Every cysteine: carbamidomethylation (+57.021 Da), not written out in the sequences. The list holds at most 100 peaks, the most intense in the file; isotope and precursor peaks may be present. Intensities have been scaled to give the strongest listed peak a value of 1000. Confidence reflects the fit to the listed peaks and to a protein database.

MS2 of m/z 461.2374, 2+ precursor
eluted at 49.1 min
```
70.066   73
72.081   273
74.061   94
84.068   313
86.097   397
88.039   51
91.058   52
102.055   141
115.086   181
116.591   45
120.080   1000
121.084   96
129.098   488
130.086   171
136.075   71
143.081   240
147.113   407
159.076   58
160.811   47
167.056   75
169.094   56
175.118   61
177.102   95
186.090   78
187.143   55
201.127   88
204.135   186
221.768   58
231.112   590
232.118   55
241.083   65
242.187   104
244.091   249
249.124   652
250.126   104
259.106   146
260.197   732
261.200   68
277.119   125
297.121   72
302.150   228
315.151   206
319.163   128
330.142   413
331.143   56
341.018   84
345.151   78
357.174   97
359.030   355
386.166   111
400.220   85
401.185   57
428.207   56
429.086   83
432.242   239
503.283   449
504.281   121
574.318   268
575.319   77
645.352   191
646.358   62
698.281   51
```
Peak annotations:
86.097 → Imm-L/I
88.039 → Imm-D
102.055 → a1
115.086 → int. AA-CO
120.080 → Imm-F
121.084 → Imm-F isotope
130.086 → y1-NH3
143.081 → int. AA
147.113 → y1
242.187 → y2-H2O
244.091 → int. AGD
249.124 → a2
250.126 → a2 isotope
259.106 → b2-H2O
260.197 → y2
261.200 → y2 isotope
277.119 → b2
330.142 → b3-H2O
331.143 → b3-H2O isotope
357.174 → int. AGDL
401.185 → b4-H2O
432.242 → y4
503.283 → y5
574.318 → y6
575.319 → y6 isotope
645.352 → y7
646.358 → y7 isotope
Possible identities: {"EFAAAGDLK": "99%"}
PTMs: none | Formula: C41H64N10O14 | Precursor mass error: -0.1 ppm | From protein: Chaperone protein DnaJ (dnaJ, P95830) | Species: Streptococcus pneumoniae | Residues whose order the peaks leave open: E1-F2, G6-D7

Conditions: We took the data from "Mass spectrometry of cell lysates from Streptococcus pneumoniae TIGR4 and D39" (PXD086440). Species in the dataset: Streptococcus pneumoniae TIGR4 and Streptococcus pneumoniae D39. The sample: strain: TIGR4; genotype: wild type; material: cell lysate; extract: size-exclusion fractions 4-5, >10 kDa, SDS-PAGE band. Digest: trypsin. The peptides were measured on Q Exactive HF.